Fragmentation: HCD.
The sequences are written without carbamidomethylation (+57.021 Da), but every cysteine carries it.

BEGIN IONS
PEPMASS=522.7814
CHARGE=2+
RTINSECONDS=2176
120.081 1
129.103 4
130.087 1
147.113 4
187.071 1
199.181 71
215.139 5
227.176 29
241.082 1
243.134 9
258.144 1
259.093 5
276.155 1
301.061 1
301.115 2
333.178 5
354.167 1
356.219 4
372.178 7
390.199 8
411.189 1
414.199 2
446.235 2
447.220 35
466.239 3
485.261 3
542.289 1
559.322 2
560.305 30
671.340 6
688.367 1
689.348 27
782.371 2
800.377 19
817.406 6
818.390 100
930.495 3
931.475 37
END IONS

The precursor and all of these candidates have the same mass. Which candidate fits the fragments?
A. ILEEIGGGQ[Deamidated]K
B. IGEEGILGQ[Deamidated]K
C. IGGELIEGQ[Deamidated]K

Result: A, ILEEIGGGQ[Deamidated]K. Matched b and y fragment ions: 13 for A, 5 for B and 5 for C.

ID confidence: near certain
Marked peaks: 129.103 [y1-H2O], 130.087 [y1-NH3], 147.113 [y1], 187.071 [internal GQ[Deamidated]], 199.181 [a2], 215.139 [internal LE-CO], 227.176 [b2], 241.082 [internal EE-H2O], 243.134 [internal LE], 258.144 [y2-H2O], 259.093 [internal EE], 276.155 [y2], 301.115 [internal GGGQ[Deamidated]], 333.178 [y3], 354.167 [internal LEE-H2O], 356.219 [b3], 372.178 [internal LEE], 390.199 [y4], 447.220 [y5], 466.239 [y9^2], 485.261 [b4], 560.305 [y6], 671.340 [y7-H2O], 689.348 [y7], 800.377 [y8-H2O], 818.390 [y8], 931.475 [y9]